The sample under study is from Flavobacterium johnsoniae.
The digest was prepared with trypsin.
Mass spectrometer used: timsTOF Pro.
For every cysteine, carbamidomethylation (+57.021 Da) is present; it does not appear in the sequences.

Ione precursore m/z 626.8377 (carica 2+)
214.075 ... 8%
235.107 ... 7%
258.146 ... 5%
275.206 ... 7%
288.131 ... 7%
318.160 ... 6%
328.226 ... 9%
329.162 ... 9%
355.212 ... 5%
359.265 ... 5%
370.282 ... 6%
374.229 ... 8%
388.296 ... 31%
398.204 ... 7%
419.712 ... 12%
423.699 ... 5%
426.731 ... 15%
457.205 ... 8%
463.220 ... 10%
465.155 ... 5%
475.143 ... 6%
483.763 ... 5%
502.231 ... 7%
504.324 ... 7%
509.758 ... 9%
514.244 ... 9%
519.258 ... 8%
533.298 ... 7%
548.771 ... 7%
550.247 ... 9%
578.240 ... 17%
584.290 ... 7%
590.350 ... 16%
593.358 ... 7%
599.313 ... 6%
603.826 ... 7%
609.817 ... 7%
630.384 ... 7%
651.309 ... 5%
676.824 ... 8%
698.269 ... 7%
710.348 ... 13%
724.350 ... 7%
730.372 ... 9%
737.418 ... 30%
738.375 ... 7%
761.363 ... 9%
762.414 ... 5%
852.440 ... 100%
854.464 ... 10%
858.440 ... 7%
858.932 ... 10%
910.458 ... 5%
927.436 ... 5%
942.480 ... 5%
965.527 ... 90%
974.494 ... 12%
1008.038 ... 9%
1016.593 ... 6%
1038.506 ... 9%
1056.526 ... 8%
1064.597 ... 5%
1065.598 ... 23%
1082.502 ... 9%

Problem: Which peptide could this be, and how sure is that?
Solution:
  GMVIDFSDLKK - very strong

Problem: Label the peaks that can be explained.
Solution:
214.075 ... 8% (?)
235.107 ... 7% (?)
258.146 ... 5% (?)
275.206 ... 7% (y2)
288.131 ... 7% (?)
318.160 ... 6% (?)
328.226 ... 9% (?)
329.162 ... 9% (?)
355.212 ... 5% (?)
359.265 ... 5% (?)
370.282 ... 6% (y3-H2O)
374.229 ... 8% (?)
388.296 ... 31% (y3)
398.204 ... 7% (?)
419.712 ... 12% (?)
423.699 ... 5% (?)
426.731 ... 15% (y7^2)
457.205 ... 8% (?)
463.220 ... 10% (int. IDFS)
465.155 ... 5% (?)
475.143 ... 6% (?)
483.763 ... 5% (?)
502.231 ... 7% (?)
504.324 ... 7% (?)
509.758 ... 9% (?)
514.244 ... 9% (?)
519.258 ... 8% (?)
533.298 ... 7% (?)
548.771 ... 7% (?)
550.247 ... 9% (?)
578.240 ... 17% (?)
584.290 ... 7% (?)
590.350 ... 16% (y5)
593.358 ... 7% (?)
599.313 ... 6% (?)
603.826 ... 7% (?)
609.817 ... 7% (?)
630.384 ... 7% (?)
651.309 ... 5% (?)
676.824 ... 8% (?)
698.269 ... 7% (?)
710.348 ... 13% (?)
724.350 ... 7% (?)
730.372 ... 9% (?)
737.418 ... 30% (y6)
738.375 ... 7% (?)
761.363 ... 9% (?)
762.414 ... 5% (?)
852.440 ... 100% (y7)
854.464 ... 10% (?)
858.440 ... 7% (?)
858.932 ... 10% (?)
910.458 ... 5% (?)
927.436 ... 5% (?)
942.480 ... 5% (?)
965.527 ... 90% (y8)
974.494 ... 12% (?)
1008.038 ... 9% (?)
1016.593 ... 6% (?)
1038.506 ... 9% (?)
1056.526 ... 8% (?)
1064.597 ... 5% (y9)
1065.598 ... 23% (?)
1082.502 ... 9% (?)

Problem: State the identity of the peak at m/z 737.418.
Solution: The ion observed at m/z 737.418 is y6. It represents the last 6 residues (FSDLKK), charge 1+.

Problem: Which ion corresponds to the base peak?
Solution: The peak at m/z 852.440 belongs to y7, i.e. the last 7 residues (DFSDLKK), charge 1+.